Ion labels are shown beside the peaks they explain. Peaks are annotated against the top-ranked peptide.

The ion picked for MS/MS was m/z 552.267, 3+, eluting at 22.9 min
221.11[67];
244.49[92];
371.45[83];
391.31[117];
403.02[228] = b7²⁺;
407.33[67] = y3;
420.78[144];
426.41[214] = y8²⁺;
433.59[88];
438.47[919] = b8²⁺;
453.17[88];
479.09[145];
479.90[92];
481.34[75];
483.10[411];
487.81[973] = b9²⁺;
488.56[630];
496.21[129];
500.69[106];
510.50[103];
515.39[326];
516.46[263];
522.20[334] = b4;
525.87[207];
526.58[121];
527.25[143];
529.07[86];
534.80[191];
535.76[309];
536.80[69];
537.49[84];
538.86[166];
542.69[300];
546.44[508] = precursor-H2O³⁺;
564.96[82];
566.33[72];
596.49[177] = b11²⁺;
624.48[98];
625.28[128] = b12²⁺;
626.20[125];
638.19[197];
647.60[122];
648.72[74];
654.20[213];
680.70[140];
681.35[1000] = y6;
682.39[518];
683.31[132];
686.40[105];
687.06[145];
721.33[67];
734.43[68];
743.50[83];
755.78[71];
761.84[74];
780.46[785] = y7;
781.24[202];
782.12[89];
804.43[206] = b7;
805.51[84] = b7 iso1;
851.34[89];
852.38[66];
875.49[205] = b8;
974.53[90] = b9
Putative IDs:
- KYTEPNAAVGC(cam)GPYK | 0.99
Modifications: carbamidomethylation on C11 | Elemental formula: C73H111N19O23S | Monoisotopic mass: 1653.7821 Da | Intensity explained: 44% | Neutral mass: 1653.779 Da

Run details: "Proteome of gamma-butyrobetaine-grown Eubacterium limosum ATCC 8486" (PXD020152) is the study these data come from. Sample species: Eubacterium limosum. Experimental condition: strain: ATCC 8486; genome: CP019962.1; material: cells; treatment: gamma-butyrobetaine as growth substrate; dose: 50 mM; medium: defined anaerobic low salt medium. Proteins were subjected to digestion with trypsin. The spectra were recorded on Orbitrap Fusion. The fragment scans are low resolution (about ±0.5 m/z).